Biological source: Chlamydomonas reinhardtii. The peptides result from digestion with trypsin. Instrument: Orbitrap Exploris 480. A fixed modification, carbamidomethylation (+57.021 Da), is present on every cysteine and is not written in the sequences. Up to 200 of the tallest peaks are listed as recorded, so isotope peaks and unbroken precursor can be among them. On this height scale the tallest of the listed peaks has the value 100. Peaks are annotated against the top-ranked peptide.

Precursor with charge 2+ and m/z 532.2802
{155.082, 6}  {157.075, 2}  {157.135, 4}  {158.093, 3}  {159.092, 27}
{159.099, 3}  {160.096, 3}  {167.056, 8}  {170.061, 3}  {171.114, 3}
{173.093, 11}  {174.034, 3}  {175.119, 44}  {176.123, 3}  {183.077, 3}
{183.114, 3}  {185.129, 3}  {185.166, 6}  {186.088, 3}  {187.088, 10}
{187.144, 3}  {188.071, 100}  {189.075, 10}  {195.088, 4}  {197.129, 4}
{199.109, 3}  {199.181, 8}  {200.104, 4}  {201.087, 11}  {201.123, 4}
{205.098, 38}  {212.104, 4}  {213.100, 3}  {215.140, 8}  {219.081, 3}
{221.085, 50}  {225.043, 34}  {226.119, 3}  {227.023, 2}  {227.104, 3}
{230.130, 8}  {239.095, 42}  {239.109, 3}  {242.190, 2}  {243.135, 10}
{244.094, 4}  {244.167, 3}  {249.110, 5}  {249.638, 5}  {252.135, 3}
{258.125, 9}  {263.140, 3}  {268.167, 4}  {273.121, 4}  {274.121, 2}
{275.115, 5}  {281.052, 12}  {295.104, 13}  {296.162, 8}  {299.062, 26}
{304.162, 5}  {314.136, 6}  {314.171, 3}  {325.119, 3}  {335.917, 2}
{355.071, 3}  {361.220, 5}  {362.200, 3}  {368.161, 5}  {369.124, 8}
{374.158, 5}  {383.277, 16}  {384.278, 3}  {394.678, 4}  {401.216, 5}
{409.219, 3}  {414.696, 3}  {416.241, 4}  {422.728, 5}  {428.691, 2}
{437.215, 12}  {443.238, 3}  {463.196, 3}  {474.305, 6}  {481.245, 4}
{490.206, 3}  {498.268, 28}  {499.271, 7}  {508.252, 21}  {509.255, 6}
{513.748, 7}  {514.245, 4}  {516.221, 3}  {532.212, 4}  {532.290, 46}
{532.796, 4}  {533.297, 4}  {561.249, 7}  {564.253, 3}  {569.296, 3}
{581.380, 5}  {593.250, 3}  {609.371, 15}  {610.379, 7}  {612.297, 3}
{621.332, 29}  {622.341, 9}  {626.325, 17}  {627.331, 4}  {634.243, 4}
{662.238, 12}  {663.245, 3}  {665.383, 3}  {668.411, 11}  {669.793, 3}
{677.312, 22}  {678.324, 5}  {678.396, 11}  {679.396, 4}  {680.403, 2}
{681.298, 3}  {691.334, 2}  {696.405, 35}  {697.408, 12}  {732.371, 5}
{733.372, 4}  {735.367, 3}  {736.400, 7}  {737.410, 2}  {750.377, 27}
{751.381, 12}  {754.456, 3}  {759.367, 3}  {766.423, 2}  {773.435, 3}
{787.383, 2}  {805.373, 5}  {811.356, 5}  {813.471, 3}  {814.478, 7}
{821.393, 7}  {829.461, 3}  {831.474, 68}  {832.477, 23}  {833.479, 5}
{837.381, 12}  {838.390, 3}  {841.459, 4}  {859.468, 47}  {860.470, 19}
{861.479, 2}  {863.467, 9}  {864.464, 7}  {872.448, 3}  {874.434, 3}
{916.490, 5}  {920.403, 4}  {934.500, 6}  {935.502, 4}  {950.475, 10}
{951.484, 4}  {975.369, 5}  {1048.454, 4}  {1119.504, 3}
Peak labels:
205.098 → y1+ +W
368.161 → y2+ +Y
950.475 → y7+
383.277 → b3+ +ILR
609.371 → b5+ +PE
696.405 → b6+ +S
859.468 → b7+ +Y
187.088 → y1-H2O+
678.396 → b6-H2O+
841.459 → b7-H2O+
199.181 → a2+
581.380 → a5+
668.411 → a6+
831.474 → a7+
159.092 → immonium W
160.096 → immonium W M+1
384.278 → b3+ M+1
610.379 → b5+ M+1
679.396 → b6-H2O+ M+1
680.403 → b6-H2O+ M+2
697.408 → b6+ M+1
832.477 → a7+ M+1
833.479 → a7+ M+2
860.470 → b7+ M+1
861.479 → b7+ M+2
951.484 → y7+ M+1
First choice: ILRPESYW, 0.99
Calculated mass: 1062.5498 Da | Error: -3.7 ppm | Intensity explained: 27% | Bond coverage: 5 of 7 | Protein match: Photosystem I reaction center subunit IV, chloroplastic (PSAE, P12352) | Protein positions: 45-52 | Protein's organism: Chlamydomonas reinhardtii | Cleavage: one end was not made by the enzyme